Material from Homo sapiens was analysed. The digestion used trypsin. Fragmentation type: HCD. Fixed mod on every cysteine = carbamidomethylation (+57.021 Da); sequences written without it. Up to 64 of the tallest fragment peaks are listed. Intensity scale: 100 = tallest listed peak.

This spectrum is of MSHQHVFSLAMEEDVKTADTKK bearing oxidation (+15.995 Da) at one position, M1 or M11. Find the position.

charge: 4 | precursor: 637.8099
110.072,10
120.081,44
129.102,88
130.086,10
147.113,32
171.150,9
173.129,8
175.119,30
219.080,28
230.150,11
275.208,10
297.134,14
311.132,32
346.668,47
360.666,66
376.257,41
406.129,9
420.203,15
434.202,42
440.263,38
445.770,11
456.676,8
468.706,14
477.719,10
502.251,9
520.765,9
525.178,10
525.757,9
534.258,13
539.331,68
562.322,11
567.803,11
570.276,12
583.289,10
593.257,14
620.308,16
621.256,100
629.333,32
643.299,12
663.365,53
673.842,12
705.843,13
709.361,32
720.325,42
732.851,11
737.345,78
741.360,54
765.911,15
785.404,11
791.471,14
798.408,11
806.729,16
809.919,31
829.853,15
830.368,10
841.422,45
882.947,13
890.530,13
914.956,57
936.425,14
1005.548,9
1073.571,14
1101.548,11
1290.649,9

The site that agrees with b_6^2 at 360.666, b_5 at 621.256 and y_16^2 at 914.956 is M11 and not M1. M11 is the site: MSHQHVFSLAM[Oxidation]EEDVKTADTKK.

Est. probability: 0.99
Fragment assignments: 110.072 imm. H | 120.081 imm. F | 129.102 y_1-H2O | 130.086 y_1-NH3 | 147.113 y_1 | 219.080 b_2 | 230.150 int. KT | 275.208 y_2 | 311.132 b_5^2 | 360.666 b_6^2 | 376.257 y_3 | 406.129 int. M[Oxidation]EE | 434.202 b_7^2 | 445.770 y_8^2 | 468.706 b_8-H2O^2 | 477.719 b_8^2 | 502.251 int. HQHV | 534.258 b_9^2 | 562.322 y_5 | 567.803 y_10^2 | 583.289 y_20^4 | 621.256 b_5 | 643.299 b_11^2 | 663.365 y_6 | 673.842 y_12-CH4SO^2 | 705.843 y_12^2 | 709.361 y_13-CH4SO^2 | 720.325 b_6 | 732.851 y_13-NH3^2 | 741.360 y_13^2 | 791.471 y_7 | 829.853 b_14^2 | 841.422 y_15^2 | 890.530 y_8 | 914.956 y_16^2 | 936.425 b_8-H2O | 1005.548 y_9